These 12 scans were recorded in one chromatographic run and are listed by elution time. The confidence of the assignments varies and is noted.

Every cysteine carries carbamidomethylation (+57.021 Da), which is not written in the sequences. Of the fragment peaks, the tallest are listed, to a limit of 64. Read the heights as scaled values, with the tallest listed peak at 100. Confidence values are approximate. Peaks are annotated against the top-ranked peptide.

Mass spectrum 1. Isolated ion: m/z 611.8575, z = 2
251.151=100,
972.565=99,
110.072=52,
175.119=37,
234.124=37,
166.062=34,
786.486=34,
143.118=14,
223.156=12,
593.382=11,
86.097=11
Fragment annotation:
mz,ion
175.119,y1
786.486,y6
972.565,y7
251.151,b2
223.156,a2
86.097,imm L/I
110.072,imm H
Candidate: LHWLEQLKR
Confidence in the match: 0.90
Modifications: none | Cleavages seen: 3 of 8

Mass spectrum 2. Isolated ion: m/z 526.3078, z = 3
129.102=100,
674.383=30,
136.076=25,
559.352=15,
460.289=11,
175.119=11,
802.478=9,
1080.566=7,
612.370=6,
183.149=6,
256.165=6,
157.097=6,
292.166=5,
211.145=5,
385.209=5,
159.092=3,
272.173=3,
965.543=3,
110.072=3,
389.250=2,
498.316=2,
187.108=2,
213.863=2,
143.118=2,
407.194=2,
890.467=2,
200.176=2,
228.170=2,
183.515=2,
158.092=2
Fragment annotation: none made
Candidate: unidentified

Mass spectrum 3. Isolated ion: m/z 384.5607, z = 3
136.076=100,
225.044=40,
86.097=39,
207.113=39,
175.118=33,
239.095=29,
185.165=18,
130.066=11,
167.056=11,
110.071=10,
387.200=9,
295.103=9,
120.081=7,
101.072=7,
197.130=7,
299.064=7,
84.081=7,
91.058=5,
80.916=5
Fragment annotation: none made
Candidate: no confident match

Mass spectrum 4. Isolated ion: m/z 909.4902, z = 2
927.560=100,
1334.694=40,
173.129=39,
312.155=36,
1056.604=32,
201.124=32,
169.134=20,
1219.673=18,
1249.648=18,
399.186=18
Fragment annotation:
mz,ion
927.560,y8
1056.604,y9
1219.673,y10
1334.694,y11
201.124,b2
173.129,a2
312.155,internal PVD
399.186,internal SPVD
Candidate: SLSPVDYEPILDSVRK
Confidence in the match: 0.45
Next best: SISPVDYEPILDSVRK [0.45]

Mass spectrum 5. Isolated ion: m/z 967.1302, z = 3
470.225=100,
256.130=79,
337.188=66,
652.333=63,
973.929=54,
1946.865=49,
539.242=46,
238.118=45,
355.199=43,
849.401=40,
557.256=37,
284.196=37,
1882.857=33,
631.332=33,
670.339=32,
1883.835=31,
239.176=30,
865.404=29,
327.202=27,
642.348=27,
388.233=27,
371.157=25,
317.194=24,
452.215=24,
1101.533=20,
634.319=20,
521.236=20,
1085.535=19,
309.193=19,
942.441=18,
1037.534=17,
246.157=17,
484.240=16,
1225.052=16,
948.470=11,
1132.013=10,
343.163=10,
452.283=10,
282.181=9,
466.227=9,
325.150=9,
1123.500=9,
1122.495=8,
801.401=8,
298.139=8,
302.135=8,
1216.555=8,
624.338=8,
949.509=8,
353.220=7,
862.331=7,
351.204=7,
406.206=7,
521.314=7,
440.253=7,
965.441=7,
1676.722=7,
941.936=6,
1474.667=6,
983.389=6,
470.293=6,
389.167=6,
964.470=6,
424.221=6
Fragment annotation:
mz,ion
246.157,y2
317.194,y3
388.233,y4
631.332,y6
865.404,y8
964.470,y9
1101.533,y10
1216.555,y11
1946.865,y18
973.929,y18^2+
284.196,b3
452.283,b5
801.401,y8-64
1037.534,y10-64
1882.857,y18-64
941.936,y18-64^2+
1122.495,y21-18^2+
521.314,b6-18
238.118,internal PAS-18
256.130,internal PAS
302.135,internal SVD
343.163,internal PSSA
355.199,internal VPAS
389.167,internal SVDS
470.225,internal PASVD
557.256,internal PASVDS
Candidate: LAVPASVDSIPSSAMQEDHVSM[Oxidation]GWAAAR
Confidence in the match: 0.80
Next best: LAVPASVDSIPSSAM[Oxidation]QEDHVSMGWAAAR [0.10]

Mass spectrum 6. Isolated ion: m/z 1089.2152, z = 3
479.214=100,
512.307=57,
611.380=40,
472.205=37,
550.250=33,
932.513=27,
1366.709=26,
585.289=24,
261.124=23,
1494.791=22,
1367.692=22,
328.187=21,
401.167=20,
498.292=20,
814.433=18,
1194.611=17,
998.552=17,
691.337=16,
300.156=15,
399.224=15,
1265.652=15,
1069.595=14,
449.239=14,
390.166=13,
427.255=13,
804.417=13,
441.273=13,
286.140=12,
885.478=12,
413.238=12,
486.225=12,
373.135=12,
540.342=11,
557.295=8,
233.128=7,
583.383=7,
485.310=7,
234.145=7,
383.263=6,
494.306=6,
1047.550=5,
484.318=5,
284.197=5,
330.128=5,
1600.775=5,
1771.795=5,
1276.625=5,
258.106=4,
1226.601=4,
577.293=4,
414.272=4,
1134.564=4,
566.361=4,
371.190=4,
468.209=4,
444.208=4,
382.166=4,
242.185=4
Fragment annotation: none made
Candidate: unknown

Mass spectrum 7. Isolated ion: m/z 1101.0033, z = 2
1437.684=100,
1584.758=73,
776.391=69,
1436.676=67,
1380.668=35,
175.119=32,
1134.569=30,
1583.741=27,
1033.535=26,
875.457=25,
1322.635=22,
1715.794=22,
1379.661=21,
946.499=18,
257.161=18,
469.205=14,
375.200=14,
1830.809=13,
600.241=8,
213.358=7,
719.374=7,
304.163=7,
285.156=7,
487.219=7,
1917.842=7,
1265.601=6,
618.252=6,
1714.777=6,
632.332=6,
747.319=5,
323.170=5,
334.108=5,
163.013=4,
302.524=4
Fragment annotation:
mz,ion
175.119,y1
304.163,y2
375.200,y3
632.332,y6
719.374,y7
776.391,y8
875.457,y9
946.499,y10
1033.535,y11
1134.569,y12
1265.601,y13
1322.635,y14
1379.661,y15
1436.676,y16
1583.741,y17
1714.777,y18
285.156,b4
487.219,b6
618.252,b7
469.205,b6-18
600.241,b7-18
747.319,b8-18
257.161,a4
334.108,internal SDM
1437.684,y16 M+1
Candidate: GGGLSDMFGGGMTSAVGSSGLAER
Confidence in the match: 0.99
Modifications: none | Cleavages seen: 17 of 23 | Protein match: Preprotein translocase subunit SecG (secG, A0ACD4BAS0)

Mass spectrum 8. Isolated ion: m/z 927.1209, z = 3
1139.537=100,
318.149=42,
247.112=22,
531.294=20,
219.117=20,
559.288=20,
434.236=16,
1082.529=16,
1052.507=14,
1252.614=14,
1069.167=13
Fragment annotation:
mz,ion
434.236,y4
1052.507,y9
1139.537,y10
1252.614,y11
247.112,b2
318.149,b3
559.288,b6
219.117,a2
531.294,a6
Candidate: M[Oxidation]VAAGLPDFGPVQNNISFNDEIGTTR
Confidence in the match: 0.90
Modifications: oxidation on M1 | Cleavages seen: 7 of 25

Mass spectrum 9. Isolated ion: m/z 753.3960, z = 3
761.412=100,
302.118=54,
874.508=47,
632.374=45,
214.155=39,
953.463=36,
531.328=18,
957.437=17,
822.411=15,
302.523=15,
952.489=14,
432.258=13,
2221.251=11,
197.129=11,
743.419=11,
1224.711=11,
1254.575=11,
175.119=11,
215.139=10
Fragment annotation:
mz,ion
175.119,y1
432.258,y4
531.328,y5
632.374,y6
761.412,y7
874.508,y8
952.489,y17^2+
743.419,y7-18
822.411,b7-17
953.463,b8-17
1254.575,b11-17
214.155,a2
302.118,internal PGM[Oxidation]
Candidate: QLLFEHAMPGM[Oxidation]LLETVSGIR
Confidence in the match: 0.65
Next best: QLLFEHAM[Oxidation]PGMLLETVSGIR [0.25]

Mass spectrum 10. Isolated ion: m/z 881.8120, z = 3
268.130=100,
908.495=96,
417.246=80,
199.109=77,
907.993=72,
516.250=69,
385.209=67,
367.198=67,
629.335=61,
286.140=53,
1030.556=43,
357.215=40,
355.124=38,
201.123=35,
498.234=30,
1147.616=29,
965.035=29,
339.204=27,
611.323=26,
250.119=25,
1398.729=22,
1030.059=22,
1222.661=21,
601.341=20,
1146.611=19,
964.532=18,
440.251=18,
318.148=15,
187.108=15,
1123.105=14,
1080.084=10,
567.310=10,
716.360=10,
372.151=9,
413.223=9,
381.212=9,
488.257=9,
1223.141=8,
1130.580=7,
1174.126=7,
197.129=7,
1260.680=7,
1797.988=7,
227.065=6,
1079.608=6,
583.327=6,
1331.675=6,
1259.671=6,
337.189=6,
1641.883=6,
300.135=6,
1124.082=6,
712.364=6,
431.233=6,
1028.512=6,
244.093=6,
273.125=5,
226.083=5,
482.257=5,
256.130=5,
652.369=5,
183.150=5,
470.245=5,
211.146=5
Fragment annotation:
mz,ion
417.246,y3
907.993,y17^2+
1030.059,y19^2+
1123.105,y21^2+
201.123,b2
716.360,b7
964.532,b19^2+
381.212,b4-18
567.310,b6-18
908.495,b9-18
256.130,internal PAS
268.130,internal PTS-18
286.140,internal PTS
300.135,internal SVM-18
318.148,internal SVM
385.209,internal VPTS
413.223,internal MLPA
431.233,internal SVML
516.250,internal PTSVM
629.335,internal PTSVML
965.035,b19^2+ M+1
1030.556,y19^2+ M+1
Candidate: TVPTSVMLPASVLAGFTVRPSDLER
Confidence in the match: 0.90
Modifications: none | Cleavages seen: 7 of 24

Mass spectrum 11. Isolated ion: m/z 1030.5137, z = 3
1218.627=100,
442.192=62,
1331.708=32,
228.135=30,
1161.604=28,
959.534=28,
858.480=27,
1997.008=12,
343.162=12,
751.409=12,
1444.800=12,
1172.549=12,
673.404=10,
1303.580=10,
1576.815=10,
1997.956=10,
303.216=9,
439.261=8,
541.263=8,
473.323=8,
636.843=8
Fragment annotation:
mz,ion
303.216,y2
473.323,y4
673.404,y6
858.480,y8
959.534,y9
1161.604,y11
1218.627,y12
1331.708,y13
1444.800,y14
1997.008,y18
228.135,b3
343.162,b4
541.263,b6
439.261,internal PLVE
442.192,internal PTGAD
Candidate: GVADPTGADPLVEYEMLLGMATGQAEAVRK
Confidence in the match: 0.90
Modifications: none | Cleavages seen: 13 of 29

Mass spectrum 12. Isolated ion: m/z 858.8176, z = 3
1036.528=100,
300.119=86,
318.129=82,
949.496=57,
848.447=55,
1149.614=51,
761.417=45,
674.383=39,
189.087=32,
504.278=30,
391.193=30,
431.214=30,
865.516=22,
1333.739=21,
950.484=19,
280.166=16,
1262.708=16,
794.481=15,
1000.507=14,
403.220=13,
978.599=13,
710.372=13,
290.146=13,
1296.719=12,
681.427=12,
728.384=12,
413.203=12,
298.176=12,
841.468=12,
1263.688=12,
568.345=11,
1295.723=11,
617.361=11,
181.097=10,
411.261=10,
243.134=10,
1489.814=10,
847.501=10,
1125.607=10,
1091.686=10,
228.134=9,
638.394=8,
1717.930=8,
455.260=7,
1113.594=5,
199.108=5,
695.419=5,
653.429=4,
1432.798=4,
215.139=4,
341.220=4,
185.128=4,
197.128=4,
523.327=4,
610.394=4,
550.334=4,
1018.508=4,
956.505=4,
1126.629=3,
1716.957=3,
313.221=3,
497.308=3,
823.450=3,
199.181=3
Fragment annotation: none made
Candidate: unknown

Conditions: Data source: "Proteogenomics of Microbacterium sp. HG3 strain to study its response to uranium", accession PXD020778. The sample was obtained from Microbacterium sp. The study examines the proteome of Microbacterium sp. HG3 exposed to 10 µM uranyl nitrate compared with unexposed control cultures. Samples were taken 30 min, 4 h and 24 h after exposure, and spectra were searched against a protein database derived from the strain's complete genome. Conditions of this sample: strain: HG3. Protease for the digest: trypsin. Mass spectrometer: Q Exactive HF.